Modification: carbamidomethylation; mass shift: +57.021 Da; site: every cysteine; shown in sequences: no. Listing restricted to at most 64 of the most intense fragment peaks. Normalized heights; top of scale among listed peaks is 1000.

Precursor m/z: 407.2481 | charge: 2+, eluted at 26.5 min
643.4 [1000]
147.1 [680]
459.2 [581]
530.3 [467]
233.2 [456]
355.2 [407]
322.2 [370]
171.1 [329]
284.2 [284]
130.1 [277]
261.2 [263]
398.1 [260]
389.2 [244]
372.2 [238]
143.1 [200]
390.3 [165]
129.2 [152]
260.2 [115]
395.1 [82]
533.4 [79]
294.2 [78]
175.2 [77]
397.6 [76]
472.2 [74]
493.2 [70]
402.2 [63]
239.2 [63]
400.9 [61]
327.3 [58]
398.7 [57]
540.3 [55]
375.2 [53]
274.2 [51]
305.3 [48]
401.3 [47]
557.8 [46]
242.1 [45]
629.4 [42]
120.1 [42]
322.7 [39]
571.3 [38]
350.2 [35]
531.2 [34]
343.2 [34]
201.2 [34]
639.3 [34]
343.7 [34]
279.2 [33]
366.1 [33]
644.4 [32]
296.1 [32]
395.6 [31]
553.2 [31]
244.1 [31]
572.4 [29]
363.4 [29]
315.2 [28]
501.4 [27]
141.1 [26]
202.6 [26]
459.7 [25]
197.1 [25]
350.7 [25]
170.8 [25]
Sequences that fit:
  AVLAGQVR (99%)
Chemical formula: C35H64N12O10 | Precursor error: -6.4 ppm | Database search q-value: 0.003 | Taxon: Prymnesium parvum | Measured neutral mass: 812.482 Da | Order not fixed by the main ion series: none
Labelled peaks: {"143.1": "a_2", "171.1": "b_2", "175.2": "y_1", "274.2": "y_2", "284.2": "b_3", "322.2": "y_6^2", "355.2": "b_4", "372.2": "y_7^2", "398.1": "prec-H2O^2", "402.2": "y_3", "459.2": "y_4", "530.3": "y_5", "531.2": "y_5 isotope", "540.3": "b_6", "639.3": "b_7", "643.4": "y_6", "644.4": "y_6 isotope"}

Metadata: The sample was prepared from Prymnesium parvum. Sample details: strain: 12B1; material: lyophilized cell pellet; extract: tryptic peptides (urea/SDS lysate). The enzyme used for digestion was trypsin. Recorded with CID fragmentation (instrument: Orbitrap Fusion). Fragment masses are of low resolution, good to about 0.5 m/z.